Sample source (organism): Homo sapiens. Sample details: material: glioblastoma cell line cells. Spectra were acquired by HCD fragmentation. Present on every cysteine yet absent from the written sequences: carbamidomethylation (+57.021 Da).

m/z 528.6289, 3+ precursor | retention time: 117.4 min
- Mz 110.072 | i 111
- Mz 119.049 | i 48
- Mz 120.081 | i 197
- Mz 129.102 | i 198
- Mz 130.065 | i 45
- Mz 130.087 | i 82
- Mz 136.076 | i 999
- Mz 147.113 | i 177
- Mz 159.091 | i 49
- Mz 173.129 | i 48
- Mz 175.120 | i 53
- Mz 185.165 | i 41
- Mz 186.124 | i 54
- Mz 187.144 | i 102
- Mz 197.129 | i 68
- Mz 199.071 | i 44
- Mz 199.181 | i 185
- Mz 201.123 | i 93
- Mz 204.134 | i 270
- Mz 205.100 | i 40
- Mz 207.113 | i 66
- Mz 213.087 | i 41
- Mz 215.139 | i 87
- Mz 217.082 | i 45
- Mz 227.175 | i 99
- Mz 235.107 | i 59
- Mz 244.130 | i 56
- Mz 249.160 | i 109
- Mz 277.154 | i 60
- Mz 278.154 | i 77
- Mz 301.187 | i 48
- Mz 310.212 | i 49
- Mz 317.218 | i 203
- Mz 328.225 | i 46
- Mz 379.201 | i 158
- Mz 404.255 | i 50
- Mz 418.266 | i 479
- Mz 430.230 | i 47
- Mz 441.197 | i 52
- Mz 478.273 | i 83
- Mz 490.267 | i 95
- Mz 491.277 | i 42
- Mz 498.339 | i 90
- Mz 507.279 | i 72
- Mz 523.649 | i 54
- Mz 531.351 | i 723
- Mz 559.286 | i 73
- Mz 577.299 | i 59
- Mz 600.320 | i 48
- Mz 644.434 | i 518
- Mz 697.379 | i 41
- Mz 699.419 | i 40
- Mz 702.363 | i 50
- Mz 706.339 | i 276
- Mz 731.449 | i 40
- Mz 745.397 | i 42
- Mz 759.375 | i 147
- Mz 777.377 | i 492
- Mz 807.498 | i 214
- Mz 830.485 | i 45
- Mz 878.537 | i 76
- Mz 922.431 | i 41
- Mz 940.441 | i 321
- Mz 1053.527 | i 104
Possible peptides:
1) KDFVSEAYLLTLGK, probability 50%
2) KDFVSEAYLITLGK, probability 50%
The I/L forms fit the peaks equally well.
Peak assignments, taking the likeliest candidate: 147.11 [y1 +K] | 204.13 [y2 +G] | 317.22 [y3 +L] | 418.27 [y4 +T] | 531.35 [y5 +L] | 644.43 [y6 +L] | 807.50 [y7 +Y] | 404.26 [y7 2+] | 878.54 [y8 +A] | 244.13 [b2 +KD] | 490.27 [b4 +FV] | 577.30 [b5 +S] | 706.34 [b6 +E] | 777.38 [b7 +A] | 940.44 [b8 +Y] | 1053.53 [b9 +L] | 129.10 [y1-H2O] | 130.09 [y1-NH3] | 186.12 [y2-H2O] | 201.12 [y4-NH3 2+] | 559.29 [b5-H2O] | 759.38 [b7-H2O] | 922.43 [b8-H2O] | 187.14 [internal LT-CO] | 197.13 [internal LT-H2O] | 199.07 [internal SE-H2O] | 199.18 [internal LL-CO] | 207.11 [internal AY-CO] | 215.14 [internal LT] | 217.08 [internal SE] | 227.18 [internal LL] | 235.11 [internal AY] | 249.16 [internal YL-CO] | 277.15 [internal YL] | 310.21 [internal LLT-H2O] | 328.23 [internal LLT] | 120.08 [imm. F] | 136.08 [imm. Y]